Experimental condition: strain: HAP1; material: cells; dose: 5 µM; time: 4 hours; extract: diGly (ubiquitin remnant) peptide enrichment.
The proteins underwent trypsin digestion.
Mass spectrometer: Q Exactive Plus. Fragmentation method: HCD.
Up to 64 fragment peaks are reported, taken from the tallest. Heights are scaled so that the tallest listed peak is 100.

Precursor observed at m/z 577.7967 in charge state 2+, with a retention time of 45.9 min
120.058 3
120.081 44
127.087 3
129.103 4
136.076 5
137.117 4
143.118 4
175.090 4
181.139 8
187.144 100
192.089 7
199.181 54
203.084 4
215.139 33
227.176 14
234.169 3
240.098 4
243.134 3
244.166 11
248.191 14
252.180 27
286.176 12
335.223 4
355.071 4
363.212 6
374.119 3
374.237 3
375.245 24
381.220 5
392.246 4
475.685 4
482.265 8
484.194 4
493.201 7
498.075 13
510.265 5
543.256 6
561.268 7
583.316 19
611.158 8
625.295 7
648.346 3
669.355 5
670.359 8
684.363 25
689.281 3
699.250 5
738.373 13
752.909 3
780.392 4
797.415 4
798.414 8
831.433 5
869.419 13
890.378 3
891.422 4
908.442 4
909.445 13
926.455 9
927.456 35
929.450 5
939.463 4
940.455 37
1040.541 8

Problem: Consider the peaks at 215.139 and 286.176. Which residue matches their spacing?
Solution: For a gap of 71.037, the match is alanine (A), with residue mass 71.037.

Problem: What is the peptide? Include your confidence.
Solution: TLAMLDEEPK(+8) [99%]

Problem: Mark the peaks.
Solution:
252.180  y2+
381.220  y3+
510.265  y4+
625.295  y5+
738.373  y6+
869.419  y7+
940.455  y8+
215.139  b2+
286.176  b3+
137.117  y1-H2O+
234.169  y2-H2O+
363.212  y3-H2O+
187.144  a2+
374.119  int. DEE